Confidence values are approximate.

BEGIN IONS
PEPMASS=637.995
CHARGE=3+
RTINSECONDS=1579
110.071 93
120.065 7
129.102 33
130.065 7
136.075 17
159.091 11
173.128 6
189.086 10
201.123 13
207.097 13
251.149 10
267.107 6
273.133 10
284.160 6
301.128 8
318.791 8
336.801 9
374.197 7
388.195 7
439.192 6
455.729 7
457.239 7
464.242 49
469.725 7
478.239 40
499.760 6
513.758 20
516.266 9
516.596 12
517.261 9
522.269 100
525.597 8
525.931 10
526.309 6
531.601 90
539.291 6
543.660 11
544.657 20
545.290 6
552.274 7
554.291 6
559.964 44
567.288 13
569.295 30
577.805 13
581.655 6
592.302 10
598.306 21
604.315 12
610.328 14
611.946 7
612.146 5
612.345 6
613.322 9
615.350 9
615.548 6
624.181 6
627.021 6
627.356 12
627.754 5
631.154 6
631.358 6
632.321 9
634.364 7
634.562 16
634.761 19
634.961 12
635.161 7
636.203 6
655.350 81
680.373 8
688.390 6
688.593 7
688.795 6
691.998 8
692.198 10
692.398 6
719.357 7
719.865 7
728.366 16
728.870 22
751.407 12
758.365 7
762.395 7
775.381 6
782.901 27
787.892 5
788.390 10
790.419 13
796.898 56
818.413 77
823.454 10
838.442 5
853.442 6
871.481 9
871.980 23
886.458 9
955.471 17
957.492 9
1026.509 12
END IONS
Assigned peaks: 120.065 -> y1 +T, 207.097 -> y2 +S, 457.239 -> y4 +HL, 758.365 -> y7 +ATE, 886.458 -> y8 +K, 957.492 -> y9 +A, 526.309 -> b6, 655.350 -> b7 +E, 818.413 -> b8 +Y, 955.471 -> b9 +H, 478.239 -> b9^2, 1026.509 -> b10 +A, 513.758 -> b10^2, 577.805 -> b11^2 +K, 613.322 -> b12^2 +A, 728.366 -> b14^2 +TE, 796.898 -> b15^2 +H, 853.442 -> b16^2 +L, 189.086 -> y2-H2O, 469.725 -> b9-NH3^2, 569.295 -> b11-NH3^2, 604.315 -> b12-H2O^2, 719.357 -> b14-H2O^2, 787.892 -> b15-H2O^2, 788.390 -> b15-NH3^2, 627.356 -> a7, 790.419 -> a8, 632.321 -> parent-NH3^3, 439.192 -> int ATEH, 110.071 -> Imm-H, 136.075 -> Imm-Y, 719.865 -> b14-H2O^2 iso1, 728.870 -> b14^2 iso1
Putative peptide: GGARLAEYHAKATEHLST [99%]
Modifications: none; Formula: C82H130N26O27; Calculated mass: 1910.9599 Da; Explained intensity: 43%; Cleavages seen: 11 of 17; Source protein: Apolipoprotein A-I (APOA1, P02647); Protein's organism: Homo sapiens; Measured neutral mass: 1910.963 Da

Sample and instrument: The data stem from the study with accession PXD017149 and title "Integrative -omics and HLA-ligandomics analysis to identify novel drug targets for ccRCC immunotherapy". The biological material was derived from Homo sapiens. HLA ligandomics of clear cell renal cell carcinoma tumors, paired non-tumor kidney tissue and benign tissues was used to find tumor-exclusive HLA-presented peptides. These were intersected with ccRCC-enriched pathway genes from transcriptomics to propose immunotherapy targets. Sample details: material: tumor tissue; clinical group: clear cell renal cell carcinoma; extract: HLA class II peptides (Tü39 and L243 immunoprecipitation). Measurement was carried out with no protease digestion. Fragmentation was carried out by HCD, with LTQ Orbitrap as the instrument.